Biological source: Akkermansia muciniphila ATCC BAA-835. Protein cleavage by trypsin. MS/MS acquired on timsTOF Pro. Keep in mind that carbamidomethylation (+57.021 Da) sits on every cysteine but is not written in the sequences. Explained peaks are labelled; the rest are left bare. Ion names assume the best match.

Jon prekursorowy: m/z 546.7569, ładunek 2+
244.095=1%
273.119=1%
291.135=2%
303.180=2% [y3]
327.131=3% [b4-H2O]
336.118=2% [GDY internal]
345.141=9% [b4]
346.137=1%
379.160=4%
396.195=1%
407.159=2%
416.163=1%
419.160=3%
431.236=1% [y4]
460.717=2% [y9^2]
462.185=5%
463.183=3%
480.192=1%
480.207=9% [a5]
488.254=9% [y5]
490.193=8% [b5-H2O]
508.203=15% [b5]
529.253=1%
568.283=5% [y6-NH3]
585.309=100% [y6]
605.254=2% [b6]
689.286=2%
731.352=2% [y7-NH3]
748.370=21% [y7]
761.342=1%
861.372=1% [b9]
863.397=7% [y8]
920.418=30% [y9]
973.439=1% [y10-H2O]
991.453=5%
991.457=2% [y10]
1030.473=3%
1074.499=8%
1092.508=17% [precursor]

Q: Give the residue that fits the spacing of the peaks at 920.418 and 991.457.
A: Observed difference: 71.039. Matching residue: alanine (A). Residue mass: 71.037.

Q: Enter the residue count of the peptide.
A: Residue count: 11.

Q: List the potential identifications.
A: TAGDYPGQAGR (confident, 99%)